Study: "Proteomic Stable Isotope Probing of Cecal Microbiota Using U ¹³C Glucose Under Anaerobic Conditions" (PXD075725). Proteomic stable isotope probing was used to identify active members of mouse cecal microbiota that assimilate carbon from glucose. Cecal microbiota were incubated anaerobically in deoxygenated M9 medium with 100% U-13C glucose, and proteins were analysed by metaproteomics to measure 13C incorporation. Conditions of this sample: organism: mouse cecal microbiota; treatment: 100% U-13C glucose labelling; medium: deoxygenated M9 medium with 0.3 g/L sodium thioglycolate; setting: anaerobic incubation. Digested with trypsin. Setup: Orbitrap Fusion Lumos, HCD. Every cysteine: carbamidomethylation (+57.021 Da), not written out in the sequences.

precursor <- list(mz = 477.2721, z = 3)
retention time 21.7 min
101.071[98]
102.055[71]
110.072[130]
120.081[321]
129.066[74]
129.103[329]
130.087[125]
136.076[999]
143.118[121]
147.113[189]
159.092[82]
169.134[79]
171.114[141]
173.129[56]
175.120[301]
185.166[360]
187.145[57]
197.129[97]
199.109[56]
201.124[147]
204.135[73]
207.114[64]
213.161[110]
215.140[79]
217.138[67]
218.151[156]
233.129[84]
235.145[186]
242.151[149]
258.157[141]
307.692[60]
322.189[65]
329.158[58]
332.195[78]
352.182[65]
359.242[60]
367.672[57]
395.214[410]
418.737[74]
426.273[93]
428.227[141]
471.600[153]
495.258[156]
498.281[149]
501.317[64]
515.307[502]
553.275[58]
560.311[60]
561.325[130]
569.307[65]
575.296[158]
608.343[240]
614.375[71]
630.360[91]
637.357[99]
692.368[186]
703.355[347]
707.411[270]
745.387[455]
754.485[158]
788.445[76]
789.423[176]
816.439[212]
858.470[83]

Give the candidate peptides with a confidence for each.
RGDVFQIVPSRR
Estimated confidence: very high, 99%
Alternative assignments: n/a

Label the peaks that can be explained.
[(101.071, "immonium Q"), (120.081, "immonium F"), (175.120, "y(1)"), (258.157, "y(4)^2+"), (307.692, "y(5)^2+"), (329.158, "b(3)"), (352.182, "b(6)^2+"), (428.227, "b(4)"), (471.600, "precursor-NH3^3+"), (498.281, "y(4)-NH3"), (515.307, "y(4)"), (575.296, "b(5)"), (614.375, "y(5)"), (637.357, "y(11)^2+"), (703.355, "b(6)"), (788.445, "a(7)"), (816.439, "b(7)")]

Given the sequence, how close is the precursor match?
The m/z calculates to 477.2723, so the error is -0.4 ppm.

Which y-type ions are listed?
y1, y4, y5 and y11.